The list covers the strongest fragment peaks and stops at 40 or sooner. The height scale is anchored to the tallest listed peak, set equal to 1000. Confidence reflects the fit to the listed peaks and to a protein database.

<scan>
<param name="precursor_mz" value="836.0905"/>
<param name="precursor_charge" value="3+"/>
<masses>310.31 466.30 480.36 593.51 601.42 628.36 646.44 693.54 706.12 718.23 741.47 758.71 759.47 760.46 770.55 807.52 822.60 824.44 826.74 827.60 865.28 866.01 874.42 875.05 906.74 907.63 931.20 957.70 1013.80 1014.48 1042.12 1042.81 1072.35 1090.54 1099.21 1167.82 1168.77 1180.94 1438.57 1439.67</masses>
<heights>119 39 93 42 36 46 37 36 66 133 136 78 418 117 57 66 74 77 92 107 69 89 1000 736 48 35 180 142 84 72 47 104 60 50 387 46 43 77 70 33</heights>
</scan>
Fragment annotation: 310.31 y2; 480.36 y4; 593.51 y5; 718.23 y12 2+; 874.42 y15 2+; 931.20 y16 2+; 646.44 b7; 759.47 b8; 957.70 b18 2+; 1013.80 b19 2+; 1042.81 b20 2+; 1099.21 b21 2+; 1180.94 b22 2+; 628.36 b7-H2O; 741.47 b8-H2O; 760.46 b8 iso1
Call: LEAGGSMLPDTPENLM[Oxidation]QIIGIYK
Conf.: 90%
Modifications: oxidation on M16
Theoretical neutral mass: 2505.2495 Da
Cleavages seen: 8 of 22
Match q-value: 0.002
Source protein: CO2 hydration protein (L3556_11740, A0ABT6F194)
Position in protein: 26-48
Neutral mass: 2505.250 Da

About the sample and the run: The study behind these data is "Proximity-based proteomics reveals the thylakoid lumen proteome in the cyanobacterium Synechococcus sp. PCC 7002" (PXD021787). The study's record names Synechococcus sp. and Picosynechococcus sp. PCC 7002. Recorded for this sample: strain: PCC 7002; material: cells; medium: A+ medium, 37 °C, continuous light; treatment: biotin-phenol 2.5 mM 30 min then H2O2 10 mM 1 min (APEX2 labelling); extract: streptavidin enrichment of biotinylated proteins, on-bead trypsin digest. The proteins had been digested by trypsin. Mass spectrometer: Q Exactive HF-X. MS2 resolution: low (0.5 m/z tolerance).